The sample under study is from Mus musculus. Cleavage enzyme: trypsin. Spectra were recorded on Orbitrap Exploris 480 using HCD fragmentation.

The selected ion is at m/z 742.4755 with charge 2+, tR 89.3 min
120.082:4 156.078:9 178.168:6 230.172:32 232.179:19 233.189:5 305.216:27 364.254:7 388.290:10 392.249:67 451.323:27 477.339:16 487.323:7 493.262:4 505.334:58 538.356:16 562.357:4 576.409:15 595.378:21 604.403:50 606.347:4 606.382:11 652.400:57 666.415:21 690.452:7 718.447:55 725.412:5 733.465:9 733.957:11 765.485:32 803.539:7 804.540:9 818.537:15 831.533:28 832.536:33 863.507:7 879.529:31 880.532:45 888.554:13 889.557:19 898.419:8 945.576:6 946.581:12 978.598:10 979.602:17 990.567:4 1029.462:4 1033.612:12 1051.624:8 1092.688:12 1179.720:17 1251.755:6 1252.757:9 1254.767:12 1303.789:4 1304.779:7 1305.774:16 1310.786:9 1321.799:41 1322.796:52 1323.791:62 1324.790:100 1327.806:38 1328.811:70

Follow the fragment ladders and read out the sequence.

The precursor at m/z 742.4755 with charge 2+ has a neutral mass of 1482.936 Da.

We read the y series from the C-terminus, starting from water plus a proton (19.018):
y1 451.323: +432.305 = K(+304.21)
y3 666.415: +215.092 = a gap that fits N + T, or Q + S (order open)
y4 765.485: +99.070 = V
Last y ion to MH+: 718.46 = a gap, left open

b ladder as read from the N-terminus, with a proton (1.007) as the base:
b1 392.249: +391.242 = S with the terminal +304.21
b2 505.334: +113.085 = L/I
b3 606.382: +101.048 = T
b5 818.537: +212.155 = a gap that fits L/I + V (order open)
Final b -> MH+ less water: 647.40 = a gap, left open

Joining the ladders at b 606.382 and y 765.485: 113.08 = L/I

Reading, N- to C-terminus: (+304.21)-SLTLV[215.092 Da]K(+304.21) (unresolved stretches are given as masses). Mass does not tell L from I, so L stands for either.

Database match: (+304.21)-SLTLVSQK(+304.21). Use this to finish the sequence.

SQ weighs 215.091, for the gap of 215.092.
Total: 1482.927 Da calculated, 1482.936 Da from the precursor.

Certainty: 99%
Assigned peaks:
| m/z | ion |
|---|---|
| 305.216 | intact tag |
| 364.254 | a1 |
| 392.249 | b1 |
| 451.323 | y1 |
| 477.339 | a2 |
| 487.323 | b2-H2O |
| 505.334 | b2 |
| 562.357 | y2-NH3 |
| 606.382 | b3 |
| 666.415 | y3 |
| 733.465 | prec-H2O++ |
| 733.957 | prec-NH3++ |
| 765.485 | y4 |
| 818.537 | b5 |